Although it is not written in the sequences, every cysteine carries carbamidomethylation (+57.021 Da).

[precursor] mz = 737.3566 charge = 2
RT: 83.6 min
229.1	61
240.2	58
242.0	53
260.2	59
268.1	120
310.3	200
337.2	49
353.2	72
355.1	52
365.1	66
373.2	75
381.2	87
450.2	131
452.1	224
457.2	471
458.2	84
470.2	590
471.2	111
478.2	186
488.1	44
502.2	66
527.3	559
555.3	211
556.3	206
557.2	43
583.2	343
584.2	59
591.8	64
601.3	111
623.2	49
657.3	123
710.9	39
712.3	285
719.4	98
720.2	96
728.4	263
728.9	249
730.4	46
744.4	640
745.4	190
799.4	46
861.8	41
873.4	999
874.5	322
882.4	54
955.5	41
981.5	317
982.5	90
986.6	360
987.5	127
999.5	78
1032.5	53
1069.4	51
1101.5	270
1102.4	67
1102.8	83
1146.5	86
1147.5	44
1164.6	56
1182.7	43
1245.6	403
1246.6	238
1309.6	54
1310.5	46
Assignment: EVGSDIESTVFYK, probability 0.99
Molecular formula: C66H100N14O24 | Precursor error: -3.3 ppm | Matched intensity: 69% | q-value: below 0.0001 | Observed mass: 1472.699 Da | Order not fixed by the main ion series: E1-V2, G3-S4, Y12-K13
Assignments: {"b2": 229.1, "b3-H2O": 268.1, "y2": 310.3, "b4-H2O": 355.1, "b4": 373.2, "y3": 457.2, "y3 iso1": 458.2, "b5-H2O": 470.2, "b5-H2O iso1": 471.2, "b5": 488.1, "y4": 556.3, "y4 iso1": 557.2, "b6-H2O": 583.2, "b6-H2O iso1": 584.2, "b6": 601.3, "y5": 657.3, "b7-H2O": 712.3, "parent-H2O 2+": 728.4, "b7": 730.4, "y6": 744.4, "y6 iso1": 745.4, "b8-H2O": 799.4, "y7": 873.4, "y7 iso1": 874.5, "y8": 986.6, "y8 iso1": 987.5, "b10-H2O": 999.5, "y9": 1101.5, "y9 iso1": 1102.4, "b11-H2O": 1146.5, "b11": 1164.6, "y11": 1245.6, "y11 iso1": 1246.6, "b12-H2O": 1309.6, "b12-H2O iso1": 1310.5}

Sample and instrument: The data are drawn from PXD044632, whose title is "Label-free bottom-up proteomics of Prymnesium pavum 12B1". This sample is of Prymnesium parvum origin. Sample conditions: strain: 12B1; material: lyophilized cell pellet; extract: tryptic peptides (urea/SDS lysate). The digestion used trypsin. The peptide ions were fragmented by CID; the mass spectrometer was Orbitrap Fusion. Fragments were measured at unit resolution, so match them within 0.5 m/z.